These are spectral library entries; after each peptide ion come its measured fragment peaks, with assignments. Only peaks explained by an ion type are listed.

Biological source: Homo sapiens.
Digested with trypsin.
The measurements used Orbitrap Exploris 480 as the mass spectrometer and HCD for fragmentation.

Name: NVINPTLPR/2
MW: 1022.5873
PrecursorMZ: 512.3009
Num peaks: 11
186.1236 100 a2
214.1188 44 b2
228.1347 7 IN internal
255.1454 7 y2-NH3
272.1733 9 y2
292.1828 11 y5++
327.2019 7 b3
583.3569 51 y5
680.3754 6 y6-NH3
697.3996 46 y6
810.4847 58 y7
Estimated probability: 99%

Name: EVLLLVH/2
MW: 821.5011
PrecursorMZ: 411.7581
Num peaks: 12
156.0765 100 y1
199.1807 28 LL-CO internal
201.1235 46 a2
211.1089 9 b2-H2O
227.1765 26 LL internal
229.1201 8 b2
237.1350 9 y2-H2O
255.1454 36 y2
340.2609 14 LLL internal
368.2297 25 y3
481.3176 15 y4
594.4037 21 y5
Estimated probability: 99%